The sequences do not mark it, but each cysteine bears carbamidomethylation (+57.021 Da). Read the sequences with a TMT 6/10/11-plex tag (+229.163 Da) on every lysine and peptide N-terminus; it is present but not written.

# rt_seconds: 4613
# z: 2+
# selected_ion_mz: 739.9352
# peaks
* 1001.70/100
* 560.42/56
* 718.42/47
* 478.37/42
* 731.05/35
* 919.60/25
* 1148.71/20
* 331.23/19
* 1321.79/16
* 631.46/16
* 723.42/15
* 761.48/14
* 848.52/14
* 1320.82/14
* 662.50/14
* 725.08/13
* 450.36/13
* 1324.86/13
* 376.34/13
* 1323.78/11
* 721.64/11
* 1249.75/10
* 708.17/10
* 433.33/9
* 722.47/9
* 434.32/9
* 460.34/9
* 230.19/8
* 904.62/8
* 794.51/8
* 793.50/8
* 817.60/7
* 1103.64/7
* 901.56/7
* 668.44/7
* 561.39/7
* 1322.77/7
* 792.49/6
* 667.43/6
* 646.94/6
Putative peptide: TFPSVSAPSK
Probability: 0.99
Alternatives: none found
Modified residues: only the fixed ones | Mass error: +0.8 ppm | Share of listed intensity explained: 70% | Backbone bonds with an ion: 8 of 9 | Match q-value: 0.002 | Source protein: Double-stranded RNA-specific adenosine deaminase (ADAR, P55265) | Observed mass: 1477.856 Da | Order not fixed by the main ion series: P8-S9
Fragment matches:
376.34,y1
560.42,y3
631.46,y4
718.42,y5
817.60,y6
904.62,y7
1001.70,y8
1148.71,y9
331.23,b1
478.37,b2
662.50,b4
761.48,b5
848.52,b6
919.60,b7
1103.64,b9
460.34,b2-H2O
901.56,b7-H2O
450.36,a2
731.05,parent-H2O 2+
561.39,y3 iso1

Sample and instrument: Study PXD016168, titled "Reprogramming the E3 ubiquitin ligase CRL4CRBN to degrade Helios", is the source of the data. Sample species: Homo sapiens. Sample conditions: run type: fraction series; strain: Jurkat; material: cells; health: T-cell acute lymphoblastic leukemia cell line; time: 4 hours; tmt channels: vehicle (DMSO) x3, ALV1 1 µM, ALV2 1 µM; fraction: 10. Enzyme used for proteolysis: trypsin. Fragmentation by CID; spectra measured on Orbitrap Fusion Lumos. Fragment masses are of low resolution, good to about 0.5 m/z.